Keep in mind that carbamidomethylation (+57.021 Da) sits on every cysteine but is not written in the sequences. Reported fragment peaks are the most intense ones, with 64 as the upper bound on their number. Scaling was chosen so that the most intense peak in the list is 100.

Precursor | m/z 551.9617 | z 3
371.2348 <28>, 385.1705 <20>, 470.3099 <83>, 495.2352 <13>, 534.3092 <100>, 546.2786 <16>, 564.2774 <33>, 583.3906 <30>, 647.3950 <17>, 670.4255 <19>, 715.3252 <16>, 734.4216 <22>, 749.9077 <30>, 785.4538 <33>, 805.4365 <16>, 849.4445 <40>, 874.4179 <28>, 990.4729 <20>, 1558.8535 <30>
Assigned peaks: y4 at 534.3092; y4-CH4SO at 470.3099; y7 at 849.4445; y7-CH4SO at 785.4538; b5 at 564.2774; y5-CH4SO at 583.3906; y6 at 734.4216; y6-CH4SO at 670.4255; y5 at 647.3950; precursor-NH3+++ at 546.2786; b9-H2O++ at 495.2352
Rank 1: SANKYLQDSIVLM[Oxidation]R [90%]
Elemental formula: C71H120N20O23S
Monoisotopic mass: 1652.8556 Da
Error: +4.6 ppm
Share of listed intensity explained: 68%
Neutral mass: 1652.863 Da

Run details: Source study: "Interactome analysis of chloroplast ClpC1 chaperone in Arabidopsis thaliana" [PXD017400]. The origin of the sample is Arabidopsis thaliana. Peptides were generated by digestion with trypsin. The mass spectrometer was Q Exactive.